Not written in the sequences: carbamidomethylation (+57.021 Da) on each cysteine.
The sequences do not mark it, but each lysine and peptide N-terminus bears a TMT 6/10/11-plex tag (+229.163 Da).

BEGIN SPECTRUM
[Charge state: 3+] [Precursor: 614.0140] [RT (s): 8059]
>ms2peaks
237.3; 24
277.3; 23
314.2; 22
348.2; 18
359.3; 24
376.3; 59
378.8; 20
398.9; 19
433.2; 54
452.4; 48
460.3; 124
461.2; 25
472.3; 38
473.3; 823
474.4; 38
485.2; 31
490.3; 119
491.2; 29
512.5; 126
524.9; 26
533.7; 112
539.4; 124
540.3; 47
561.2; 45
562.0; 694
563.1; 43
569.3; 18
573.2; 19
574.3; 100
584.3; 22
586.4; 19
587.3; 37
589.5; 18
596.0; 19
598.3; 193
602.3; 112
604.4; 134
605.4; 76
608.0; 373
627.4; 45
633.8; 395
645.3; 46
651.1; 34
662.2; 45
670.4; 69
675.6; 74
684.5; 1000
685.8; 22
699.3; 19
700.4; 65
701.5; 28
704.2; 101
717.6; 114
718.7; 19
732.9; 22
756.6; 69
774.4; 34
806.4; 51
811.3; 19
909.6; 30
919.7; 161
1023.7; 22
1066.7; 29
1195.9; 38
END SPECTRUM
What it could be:
1. SVFENLFQ(deam)ATPK | 99%
Intensity explained: 59%
Bonds covered: 7 of 11
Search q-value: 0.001
Order taken from the database: S1-N5
Peak assignments:
- y(2)(2+), 237.3
- y(1)-NH3, 359.3
- y(1), 376.3
- b(6)(2+), 460.3
- y(2), 473.3
- y(2) 13C, 474.4
- b(7)-H2O(2+), 524.9
- b(7)(2+), 533.7
- y(3), 574.3
- b(8)(2+), 598.3
- prec-H2O(3+), 608.0
- y(4)-H2O, 627.4
- b(9)(2+), 633.8
- y(4), 645.3
- b(10)(2+), 684.5
- y(10)-H2O(2+) or y(10)-NH3(2+), 704.2
- b(11)(2+), 732.9
- y(5), 774.4
- b(5), 806.4
- b(6), 919.7
- b(7), 1066.7

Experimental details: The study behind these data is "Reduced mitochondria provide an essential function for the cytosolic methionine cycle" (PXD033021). Source species: Paratrimastix pyriformis. Conditions of this sample: material: cells; tmt channels: differential centrifugation subcellular fractions (LOPIT). Enzyme: trypsin. The instrument in this experiment was Orbitrap Fusion; ions were fragmented by CID. Expect fragment mass errors of up to 0.5 m/z.